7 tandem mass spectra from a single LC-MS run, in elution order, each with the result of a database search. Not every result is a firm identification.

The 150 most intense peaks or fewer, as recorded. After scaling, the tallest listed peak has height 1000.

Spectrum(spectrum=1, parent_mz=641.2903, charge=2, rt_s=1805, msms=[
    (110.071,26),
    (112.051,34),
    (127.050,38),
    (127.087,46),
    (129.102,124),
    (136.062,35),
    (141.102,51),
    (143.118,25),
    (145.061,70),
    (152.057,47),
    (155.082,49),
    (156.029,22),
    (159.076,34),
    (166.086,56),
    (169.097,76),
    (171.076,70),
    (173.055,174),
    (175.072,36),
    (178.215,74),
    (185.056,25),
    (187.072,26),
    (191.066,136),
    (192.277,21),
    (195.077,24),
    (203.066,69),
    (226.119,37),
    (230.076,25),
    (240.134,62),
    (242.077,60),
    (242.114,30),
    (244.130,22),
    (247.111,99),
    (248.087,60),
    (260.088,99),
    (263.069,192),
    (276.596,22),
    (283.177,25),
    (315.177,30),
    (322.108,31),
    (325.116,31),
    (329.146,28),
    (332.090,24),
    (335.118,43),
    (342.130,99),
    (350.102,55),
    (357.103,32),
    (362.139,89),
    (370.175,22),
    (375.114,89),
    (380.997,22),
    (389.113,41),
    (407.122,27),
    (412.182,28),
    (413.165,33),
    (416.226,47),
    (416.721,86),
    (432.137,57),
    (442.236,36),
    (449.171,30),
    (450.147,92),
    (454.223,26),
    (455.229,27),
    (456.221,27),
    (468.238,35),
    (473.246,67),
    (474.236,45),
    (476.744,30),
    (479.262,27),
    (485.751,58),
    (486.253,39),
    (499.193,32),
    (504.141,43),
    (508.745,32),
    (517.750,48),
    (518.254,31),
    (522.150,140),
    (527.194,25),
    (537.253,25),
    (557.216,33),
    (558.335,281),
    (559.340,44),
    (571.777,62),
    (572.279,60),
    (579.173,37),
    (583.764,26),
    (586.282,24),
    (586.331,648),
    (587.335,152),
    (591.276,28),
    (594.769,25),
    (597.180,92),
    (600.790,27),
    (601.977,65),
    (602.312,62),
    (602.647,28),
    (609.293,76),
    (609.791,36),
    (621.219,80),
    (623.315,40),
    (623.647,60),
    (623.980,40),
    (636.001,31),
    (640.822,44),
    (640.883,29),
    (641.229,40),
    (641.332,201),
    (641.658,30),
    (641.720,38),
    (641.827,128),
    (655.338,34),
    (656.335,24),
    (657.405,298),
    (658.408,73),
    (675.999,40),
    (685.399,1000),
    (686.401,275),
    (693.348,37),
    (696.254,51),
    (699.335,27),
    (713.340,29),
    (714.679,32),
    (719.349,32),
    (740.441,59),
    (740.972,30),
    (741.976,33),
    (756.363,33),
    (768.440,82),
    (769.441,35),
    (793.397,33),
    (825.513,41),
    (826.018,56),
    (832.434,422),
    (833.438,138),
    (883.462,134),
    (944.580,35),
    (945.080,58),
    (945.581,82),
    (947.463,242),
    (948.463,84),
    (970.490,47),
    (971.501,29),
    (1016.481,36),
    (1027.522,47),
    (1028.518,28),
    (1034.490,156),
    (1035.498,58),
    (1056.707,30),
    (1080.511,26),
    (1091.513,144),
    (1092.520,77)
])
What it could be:
1. GRTTGIVM(+15.99)DSGDG 99%
Theoretical neutral mass: 1280.5667 Da | Precursor error: -0.5 ppm | Bonds covered: 9 of 12 | Neutral mass: 1280.566 Da
Assignments: 685.399 (b7); 586.331 (b6); 832.434 (b8); 657.405 (a7); 558.335 (a6); 686.401 (b7 M+1); 947.463 (b9); 263.069 (internal-M(+15.99)D); 173.055 (y2-H2O); 1034.490 (b10); 587.335 (b6 M+1); 1091.513 (b11); 833.438 (b8 M+1); 191.066 (y2); 883.462 (b9-CH4SO); 247.111 (internal-VM(+15.99)); 260.088 (internal-DSG); 450.147 (y5); 597.180 (y6); 362.139 (internal-VM(+15.99)D); 375.114 (internal-DSGD); 416.721 (b8^2); 948.463 (b9 M+1); 768.440 (b8-CH4SO); 1092.520 (b11 M+1); 609.293 (p-CH4SO^2); 658.408 (a7 M+1); 145.061 (internal-SG); 203.066 (internal-DS); 473.246 (b5); 248.087 (y3); 242.077 (internal-DSG-H2O); 1035.498 (b10 M+1); 432.137 (y5-H2O); 350.102 (internal-M(+15.99)DS); 696.254 (y7); 517.750 (b10^2); 1027.522 (b11-CH4SO); 970.490 (b10-CH4SO); 416.226 (b4); 474.236 (b9^2); 559.340 (a6 M+1); 335.118 (y4); 127.050 (internal-SG-H2O); 579.173 (y6-H2O); 1016.481 (b10-H2O); 175.072 (internal-DS-CO); 609.791 (p-CH4SO^2 M+1); 769.441 (b8-CH4SO M+1); 159.076 (internal-TG); 508.745 (b10-H2O^2); 518.254 (b10^2 M+1); 449.171 (internal-VM(+15.99)DS); 315.177 (b3); 971.501 (b10-CH4SO M+1); 1028.518 (b11-CH4SO M+1); 407.122 (internal-M(+15.99)DSG); 456.221 (b5-NH3); 230.076 (y3-H2O); 594.769 (b12-H2O^2); 185.056 (internal-DS-H2O); 537.253 (b11-H2O^2); 332.090 (internal-M(+15.99)DS-H2O)

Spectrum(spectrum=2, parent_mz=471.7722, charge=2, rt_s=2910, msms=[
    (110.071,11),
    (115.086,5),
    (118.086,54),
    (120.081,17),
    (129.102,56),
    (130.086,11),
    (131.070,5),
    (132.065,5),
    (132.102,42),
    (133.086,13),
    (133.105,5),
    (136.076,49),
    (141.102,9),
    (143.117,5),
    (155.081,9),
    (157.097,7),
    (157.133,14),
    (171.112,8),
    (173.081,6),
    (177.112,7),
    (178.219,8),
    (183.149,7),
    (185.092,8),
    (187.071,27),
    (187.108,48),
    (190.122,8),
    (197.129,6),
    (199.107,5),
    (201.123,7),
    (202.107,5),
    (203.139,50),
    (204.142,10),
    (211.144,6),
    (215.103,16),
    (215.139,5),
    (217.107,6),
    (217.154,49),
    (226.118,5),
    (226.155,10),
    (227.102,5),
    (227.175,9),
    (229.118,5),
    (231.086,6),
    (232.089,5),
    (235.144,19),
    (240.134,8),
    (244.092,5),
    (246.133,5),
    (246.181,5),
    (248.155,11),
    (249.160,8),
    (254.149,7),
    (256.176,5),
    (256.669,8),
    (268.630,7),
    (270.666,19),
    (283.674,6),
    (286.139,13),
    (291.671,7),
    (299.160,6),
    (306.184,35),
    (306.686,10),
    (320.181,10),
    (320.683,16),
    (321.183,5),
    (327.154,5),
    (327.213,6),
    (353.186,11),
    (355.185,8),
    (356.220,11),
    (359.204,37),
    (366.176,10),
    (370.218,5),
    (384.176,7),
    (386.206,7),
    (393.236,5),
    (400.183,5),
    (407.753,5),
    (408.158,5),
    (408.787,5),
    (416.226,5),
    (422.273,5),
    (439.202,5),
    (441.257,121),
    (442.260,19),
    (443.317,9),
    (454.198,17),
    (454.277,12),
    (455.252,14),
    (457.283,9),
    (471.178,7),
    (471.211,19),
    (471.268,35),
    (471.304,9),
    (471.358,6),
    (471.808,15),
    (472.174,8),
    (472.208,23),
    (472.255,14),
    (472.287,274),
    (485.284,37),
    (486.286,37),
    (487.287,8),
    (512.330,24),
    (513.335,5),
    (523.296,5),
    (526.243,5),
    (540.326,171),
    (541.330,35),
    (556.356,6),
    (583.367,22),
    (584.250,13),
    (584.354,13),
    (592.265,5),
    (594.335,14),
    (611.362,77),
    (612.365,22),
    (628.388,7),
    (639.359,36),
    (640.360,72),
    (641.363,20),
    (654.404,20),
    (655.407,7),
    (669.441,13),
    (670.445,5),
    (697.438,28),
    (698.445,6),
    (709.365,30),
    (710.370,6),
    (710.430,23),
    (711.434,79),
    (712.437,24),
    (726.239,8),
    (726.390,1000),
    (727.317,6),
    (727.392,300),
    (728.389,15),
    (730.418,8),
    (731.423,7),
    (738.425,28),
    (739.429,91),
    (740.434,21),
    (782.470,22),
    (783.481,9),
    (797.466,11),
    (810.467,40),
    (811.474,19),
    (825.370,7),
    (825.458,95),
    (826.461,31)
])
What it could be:
1. RVANVADVV 99%
Theoretical neutral mass: 941.5294 Da | Precursor error: +0.4 ppm | Bonds covered: 7 of 8 | Species: Homo sapiens | Neutral mass: 941.530 Da
Assignments: 726.390 (b7); 727.392 (b7 M+1); 540.326 (b5); 441.257 (b4); 825.458 (b8); 611.362 (b6); 118.086 (y1); 217.154 (y2); 187.108 (internal-DV-CO); 541.330 (b5 M+1); 306.184 (b6^2); 826.461 (b8 M+1); 709.365 (b7-NH3); 187.071 (internal-AD); 512.330 (a5); 612.365 (b6 M+1); 583.367 (a6); 442.260 (b4 M+1); 270.666 (b5^2); 215.103 (internal-DV); 728.389 (b7 M+2); 594.335 (b6-NH3); 286.139 (internal-VAD); 797.466 (a8); 306.686 (b6^2 M+1); 171.112 (internal-VA); 355.185 (b7-NH3^2); 327.213 (b3); 710.370 (b7-NH3 M+1); 400.183 (internal-NVAD); 256.176 (b2); 513.335 (a5 M+1); 143.117 (internal-VA-CO); 523.296 (b5-NH3)

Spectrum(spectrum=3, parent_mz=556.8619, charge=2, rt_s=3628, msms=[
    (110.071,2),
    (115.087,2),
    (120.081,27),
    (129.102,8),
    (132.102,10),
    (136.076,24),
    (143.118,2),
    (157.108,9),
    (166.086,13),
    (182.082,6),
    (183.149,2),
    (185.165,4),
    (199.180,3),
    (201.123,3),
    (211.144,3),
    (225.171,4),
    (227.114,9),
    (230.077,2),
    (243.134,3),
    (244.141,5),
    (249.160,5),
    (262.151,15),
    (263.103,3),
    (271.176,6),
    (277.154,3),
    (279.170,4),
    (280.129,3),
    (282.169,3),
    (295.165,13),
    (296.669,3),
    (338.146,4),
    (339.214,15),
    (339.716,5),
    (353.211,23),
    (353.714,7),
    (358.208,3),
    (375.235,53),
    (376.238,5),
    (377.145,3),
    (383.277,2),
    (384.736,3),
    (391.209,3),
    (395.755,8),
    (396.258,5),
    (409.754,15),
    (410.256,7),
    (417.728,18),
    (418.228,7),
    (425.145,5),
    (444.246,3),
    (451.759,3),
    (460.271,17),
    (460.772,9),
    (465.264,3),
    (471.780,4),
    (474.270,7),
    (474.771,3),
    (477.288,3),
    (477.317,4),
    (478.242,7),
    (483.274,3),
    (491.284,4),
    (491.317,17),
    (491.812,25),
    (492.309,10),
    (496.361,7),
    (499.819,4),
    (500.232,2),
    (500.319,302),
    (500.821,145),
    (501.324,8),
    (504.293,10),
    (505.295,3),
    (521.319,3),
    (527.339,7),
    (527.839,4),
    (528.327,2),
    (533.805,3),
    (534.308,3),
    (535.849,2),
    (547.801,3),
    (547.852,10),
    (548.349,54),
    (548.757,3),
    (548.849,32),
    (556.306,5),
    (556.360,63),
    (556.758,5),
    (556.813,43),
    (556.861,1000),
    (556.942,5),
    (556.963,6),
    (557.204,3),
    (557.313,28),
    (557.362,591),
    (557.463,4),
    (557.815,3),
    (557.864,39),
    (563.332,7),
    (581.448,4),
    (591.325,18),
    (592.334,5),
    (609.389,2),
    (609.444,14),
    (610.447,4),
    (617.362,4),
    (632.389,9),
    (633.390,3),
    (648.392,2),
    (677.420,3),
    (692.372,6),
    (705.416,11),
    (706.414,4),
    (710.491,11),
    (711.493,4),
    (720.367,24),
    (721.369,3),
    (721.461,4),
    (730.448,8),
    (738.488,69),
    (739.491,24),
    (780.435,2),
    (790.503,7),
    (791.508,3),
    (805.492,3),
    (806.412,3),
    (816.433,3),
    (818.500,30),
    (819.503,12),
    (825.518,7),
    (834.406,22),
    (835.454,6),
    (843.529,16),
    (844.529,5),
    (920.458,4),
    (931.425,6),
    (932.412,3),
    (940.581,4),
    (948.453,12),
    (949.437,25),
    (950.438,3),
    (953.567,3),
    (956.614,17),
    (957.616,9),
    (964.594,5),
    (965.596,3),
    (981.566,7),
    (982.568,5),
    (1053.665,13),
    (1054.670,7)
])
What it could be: no reliable match
Neutral mass: 1111.709 Da
Several fragments fit a peptide of similar m/z: GLHRQLLYI [z=2] - 132.102 (y1); 295.165 (y2); 592.334 (b5); 705.416 (b6); 805.492 (y6); 818.500 (b7); 981.566 (b8)

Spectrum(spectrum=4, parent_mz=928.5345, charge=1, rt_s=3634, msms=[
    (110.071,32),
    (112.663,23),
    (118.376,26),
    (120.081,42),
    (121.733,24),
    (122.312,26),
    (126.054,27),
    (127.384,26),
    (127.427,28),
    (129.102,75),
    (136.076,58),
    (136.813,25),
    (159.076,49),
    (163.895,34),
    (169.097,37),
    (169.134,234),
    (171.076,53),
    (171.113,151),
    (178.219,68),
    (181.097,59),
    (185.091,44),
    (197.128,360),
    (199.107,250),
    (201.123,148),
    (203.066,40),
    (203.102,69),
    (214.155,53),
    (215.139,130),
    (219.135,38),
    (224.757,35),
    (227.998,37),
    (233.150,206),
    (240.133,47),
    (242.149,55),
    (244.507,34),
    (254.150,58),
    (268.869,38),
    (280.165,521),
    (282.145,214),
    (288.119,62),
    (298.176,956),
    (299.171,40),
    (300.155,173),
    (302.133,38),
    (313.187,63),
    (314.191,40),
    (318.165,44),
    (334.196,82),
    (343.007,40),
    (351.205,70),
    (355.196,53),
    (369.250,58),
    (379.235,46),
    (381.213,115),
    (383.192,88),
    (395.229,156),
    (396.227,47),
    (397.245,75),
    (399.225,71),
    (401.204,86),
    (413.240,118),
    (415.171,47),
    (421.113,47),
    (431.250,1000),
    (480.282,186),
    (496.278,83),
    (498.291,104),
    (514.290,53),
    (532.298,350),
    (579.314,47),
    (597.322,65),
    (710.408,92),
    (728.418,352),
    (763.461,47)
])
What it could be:
1. VTPVTPTTL 99%
Theoretical neutral mass: 927.5277 Da | Precursor error: -0.5 ppm | Bonds covered: 6 of 8 | Species: Homo sapiens | Neutral mass: 927.527 Da
Assignments: 431.250 (y4); 298.176 (b3); 197.128 (internal-PV); 728.418 (y7); 532.298 (y5); 199.107 (internal-TP); 169.134 (internal-PV-CO); 282.145 (internal-TPT-H2O); 233.150 (y2); 480.282 (b5-H2O); 300.155 (internal-TPT); 395.229 (internal-PVTP); 171.113 (internal-TP-CO); 201.123 (b2); 215.139 (y2-H2O); 413.240 (y4-H2O); 498.291 (b5); 710.408 (y7-H2O); 401.204 (internal-TPTT); 496.278 (internal-PVTPT); 334.196 (y3); 397.245 (b4); 399.225 (internal-TPVT); 203.102 (internal-TT); 597.322 (internal-PVTPTT); 181.097 (internal-TP-H2O); 369.250 (a4); 514.290 (y5-H2O); 379.235 (b4-H2O); 185.091 (internal-TT-H2O)

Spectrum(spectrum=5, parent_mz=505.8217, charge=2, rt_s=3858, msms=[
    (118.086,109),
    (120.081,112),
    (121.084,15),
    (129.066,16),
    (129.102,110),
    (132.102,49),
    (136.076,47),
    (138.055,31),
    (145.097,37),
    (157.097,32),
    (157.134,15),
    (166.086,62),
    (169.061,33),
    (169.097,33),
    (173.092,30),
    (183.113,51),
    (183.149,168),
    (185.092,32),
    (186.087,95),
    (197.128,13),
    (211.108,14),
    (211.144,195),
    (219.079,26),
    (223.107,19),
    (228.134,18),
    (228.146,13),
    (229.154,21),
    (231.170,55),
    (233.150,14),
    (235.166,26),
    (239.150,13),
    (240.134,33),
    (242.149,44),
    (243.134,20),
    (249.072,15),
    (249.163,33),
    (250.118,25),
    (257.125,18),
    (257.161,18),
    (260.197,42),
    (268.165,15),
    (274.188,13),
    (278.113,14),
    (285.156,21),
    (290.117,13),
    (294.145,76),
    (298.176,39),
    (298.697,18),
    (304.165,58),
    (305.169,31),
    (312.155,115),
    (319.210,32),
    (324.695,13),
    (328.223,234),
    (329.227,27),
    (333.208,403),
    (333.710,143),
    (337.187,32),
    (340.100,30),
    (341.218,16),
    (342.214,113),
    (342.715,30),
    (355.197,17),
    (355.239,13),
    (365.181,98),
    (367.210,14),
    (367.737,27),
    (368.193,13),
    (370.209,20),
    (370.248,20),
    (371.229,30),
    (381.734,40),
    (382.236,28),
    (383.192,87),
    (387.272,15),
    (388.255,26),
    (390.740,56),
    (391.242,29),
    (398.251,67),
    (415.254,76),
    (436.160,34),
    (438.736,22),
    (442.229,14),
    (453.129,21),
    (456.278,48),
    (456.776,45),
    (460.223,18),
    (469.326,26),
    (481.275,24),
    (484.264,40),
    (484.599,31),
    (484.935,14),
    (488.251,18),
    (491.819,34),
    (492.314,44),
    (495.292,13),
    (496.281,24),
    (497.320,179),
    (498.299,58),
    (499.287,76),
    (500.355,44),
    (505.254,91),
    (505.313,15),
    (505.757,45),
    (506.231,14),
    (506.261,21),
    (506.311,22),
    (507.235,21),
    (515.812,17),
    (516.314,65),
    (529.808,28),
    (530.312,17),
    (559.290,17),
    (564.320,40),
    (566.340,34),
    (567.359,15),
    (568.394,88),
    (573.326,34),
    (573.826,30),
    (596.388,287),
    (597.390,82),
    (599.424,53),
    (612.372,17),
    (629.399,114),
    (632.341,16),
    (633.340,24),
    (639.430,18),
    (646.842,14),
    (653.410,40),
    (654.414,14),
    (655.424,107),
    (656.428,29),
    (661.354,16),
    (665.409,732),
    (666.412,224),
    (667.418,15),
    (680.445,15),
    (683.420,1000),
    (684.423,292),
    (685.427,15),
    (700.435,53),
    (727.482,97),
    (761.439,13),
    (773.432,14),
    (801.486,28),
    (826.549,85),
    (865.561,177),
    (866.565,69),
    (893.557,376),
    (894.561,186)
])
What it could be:
1. RQLVVSPLV 99%
Theoretical neutral mass: 1009.6284 Da | Precursor error: +0.4 ppm | Bonds covered: 6 of 8 | Species: Homo sapiens | Neutral mass: 1009.629 Da
Assignments: 683.420 (b6); 665.409 (b6-H2O); 333.208 (b6-H2O^2); 893.557 (b8); 684.423 (b6 M+1); 596.388 (b5); 328.223 (y3); 666.412 (b6-H2O M+1); 211.144 (internal-PL); 894.561 (b8 M+1); 497.320 (b4); 865.561 (a8); 183.149 (internal-PL-CO); 333.710 (b6-H2O^2 M+1); 342.214 (b6^2); 118.086 (y1); 655.424 (a6); 568.394 (a5); 597.390 (b5 M+1); 415.254 (y4); 866.565 (a8 M+1); 398.251 (b3); 390.740 (b7^2); 231.170 (y2); 242.149 (internal-QL); 381.734 (b7-H2O^2); 298.176 (internal-SPL); 249.163 (b4^2); 157.097 (internal-SP-CO); 185.092 (internal-SP); 342.715 (b6^2 M+1); 656.428 (a6 M+1); 391.242 (b7^2 M+1); 382.236 (b7-H2O^2 M+1); 329.227 (y3 M+1); 469.326 (a4); 298.697 (b5^2); 341.218 (internal-QLV); 667.418 (b6-H2O M+2); 685.427 (b6 M+2)

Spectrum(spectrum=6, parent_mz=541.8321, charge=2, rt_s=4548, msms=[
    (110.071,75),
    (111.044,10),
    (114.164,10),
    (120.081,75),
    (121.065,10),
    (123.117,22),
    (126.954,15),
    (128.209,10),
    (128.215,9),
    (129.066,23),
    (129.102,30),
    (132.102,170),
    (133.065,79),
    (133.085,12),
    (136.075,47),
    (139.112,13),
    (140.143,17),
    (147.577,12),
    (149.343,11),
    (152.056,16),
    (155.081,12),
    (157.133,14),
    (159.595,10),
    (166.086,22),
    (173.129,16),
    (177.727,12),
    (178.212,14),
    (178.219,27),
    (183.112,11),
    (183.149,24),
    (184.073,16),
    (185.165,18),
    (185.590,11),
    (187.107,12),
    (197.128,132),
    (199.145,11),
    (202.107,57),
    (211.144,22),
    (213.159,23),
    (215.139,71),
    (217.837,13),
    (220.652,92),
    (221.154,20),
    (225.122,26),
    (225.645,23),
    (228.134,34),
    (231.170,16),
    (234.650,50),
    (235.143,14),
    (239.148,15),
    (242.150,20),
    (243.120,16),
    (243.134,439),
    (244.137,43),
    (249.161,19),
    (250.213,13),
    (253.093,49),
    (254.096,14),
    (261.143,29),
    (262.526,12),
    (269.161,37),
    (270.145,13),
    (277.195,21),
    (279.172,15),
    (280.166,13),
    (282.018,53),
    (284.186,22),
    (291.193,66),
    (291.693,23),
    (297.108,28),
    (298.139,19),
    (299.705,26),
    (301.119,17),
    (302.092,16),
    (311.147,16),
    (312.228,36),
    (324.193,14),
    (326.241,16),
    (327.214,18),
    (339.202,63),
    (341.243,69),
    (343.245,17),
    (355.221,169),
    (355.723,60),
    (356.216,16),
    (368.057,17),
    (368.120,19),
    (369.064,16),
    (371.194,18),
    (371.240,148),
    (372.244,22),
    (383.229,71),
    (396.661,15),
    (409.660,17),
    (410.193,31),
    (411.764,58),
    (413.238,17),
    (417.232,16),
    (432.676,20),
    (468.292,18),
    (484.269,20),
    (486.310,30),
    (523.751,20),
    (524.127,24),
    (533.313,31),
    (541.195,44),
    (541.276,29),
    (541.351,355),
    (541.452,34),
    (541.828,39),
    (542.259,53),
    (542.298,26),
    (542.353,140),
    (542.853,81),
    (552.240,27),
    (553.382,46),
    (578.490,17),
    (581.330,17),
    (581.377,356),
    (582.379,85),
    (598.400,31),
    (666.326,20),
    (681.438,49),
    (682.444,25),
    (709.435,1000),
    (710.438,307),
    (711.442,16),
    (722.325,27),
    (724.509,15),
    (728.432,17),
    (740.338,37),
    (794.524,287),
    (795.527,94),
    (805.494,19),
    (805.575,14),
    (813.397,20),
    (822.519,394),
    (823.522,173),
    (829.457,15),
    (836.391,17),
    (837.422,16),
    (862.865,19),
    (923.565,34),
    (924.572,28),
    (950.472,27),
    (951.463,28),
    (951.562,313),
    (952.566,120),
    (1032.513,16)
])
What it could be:
1. RLTPLQLEI 99%
Theoretical neutral mass: 1081.6495 Da | Precursor error: +0.1 ppm | Bonds covered: 6 of 8 | Species: Homo sapiens | Neutral mass: 1081.650 Da
Assignments: 709.435 (b6); 243.134 (y2-H2O); 822.519 (b7); 581.377 (b5); 951.562 (b8); 710.438 (b6 M+1); 794.524 (a7); 823.522 (b7 M+1); 132.102 (y1); 355.221 (b6^2); 371.240 (b3); 197.128 (internal-LT-H2O); 952.566 (b8 M+1); 795.527 (a7 M+1); 582.379 (b5 M+1); 215.139 (internal-LT); 291.193 (b5^2); 339.202 (internal-PLQ); 355.723 (b6^2 M+1); 411.764 (b7^2); 234.650 (b4^2); 681.438 (a6); 553.382 (a5); 244.137 (y2-H2O M+1); 541.828 (p^2); 923.565 (a8); 533.313 (p-NH3^2); 261.143 (y2); 924.572 (a8 M+1); 682.444 (a6 M+1); 183.149 (internal-PL-CO); 225.645 (b4-H2O^2); 291.693 (b5^2 M+1); 211.144 (internal-PL); 372.244 (b3 M+1); 242.150 (internal-LQ); 805.494 (b7-NH3); 371.194 (internal-QLE); 468.292 (b4); 581.330 (internal-PLQLE); 343.245 (a3); 356.216 (y3-H2O); 711.442 (b6 M+2)

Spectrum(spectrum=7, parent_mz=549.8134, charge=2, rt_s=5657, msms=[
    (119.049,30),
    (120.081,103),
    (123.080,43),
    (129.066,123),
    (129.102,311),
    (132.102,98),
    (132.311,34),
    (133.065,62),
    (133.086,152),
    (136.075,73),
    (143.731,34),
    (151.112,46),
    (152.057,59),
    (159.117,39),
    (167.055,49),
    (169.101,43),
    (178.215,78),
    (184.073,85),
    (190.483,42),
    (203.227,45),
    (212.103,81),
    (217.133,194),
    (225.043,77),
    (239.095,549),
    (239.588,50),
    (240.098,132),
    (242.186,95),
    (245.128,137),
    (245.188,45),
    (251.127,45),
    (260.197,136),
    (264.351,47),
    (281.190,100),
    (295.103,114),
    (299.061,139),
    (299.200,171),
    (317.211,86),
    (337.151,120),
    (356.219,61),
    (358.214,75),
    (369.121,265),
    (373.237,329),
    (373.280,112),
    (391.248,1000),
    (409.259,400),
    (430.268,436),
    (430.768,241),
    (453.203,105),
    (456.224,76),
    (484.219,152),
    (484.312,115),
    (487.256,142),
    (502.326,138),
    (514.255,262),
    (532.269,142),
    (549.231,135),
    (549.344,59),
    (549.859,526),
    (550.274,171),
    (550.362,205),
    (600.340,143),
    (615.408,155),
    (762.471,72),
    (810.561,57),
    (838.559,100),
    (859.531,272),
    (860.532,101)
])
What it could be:
1. (-17.03)-QQPFLELKI 99%
Theoretical neutral mass: 1097.6121 Da | Precursor error: +0.1 ppm | Bonds covered: 7 of 8 | Species: Homo sapiens | Neutral mass: 1097.612 Da
Assignments: 430.268 (y7^2); 859.531 (y7); 430.768 (y7^2 M+1); 299.200 (y5-H2O^2); 615.408 (y5); 484.219 (b4); 600.340 (internal-PFLEL); 487.256 (internal-PFLE); 502.326 (y4); 260.197 (y2); 337.151 (b3); 484.312 (y4-H2O); 373.280 (y3); 120.081 (imm. F); 860.532 (y7 M+1); 132.102 (y1); 242.186 (y2-H2O); 212.103 (a2); 456.224 (a4); 358.214 (internal-PFL); 762.471 (y6); 356.219 (internal-LEL)

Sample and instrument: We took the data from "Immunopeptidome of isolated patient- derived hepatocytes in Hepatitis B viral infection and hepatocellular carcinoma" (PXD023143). The sample is from Homo sapiens. Sample conditions: extract: HLA-I bound peptides (immunoprecipitation). Note that the peptides were measured with no protease digestion. Peptides were fragmented with HCD and the spectra were recorded on Orbitrap Fusion Lumos.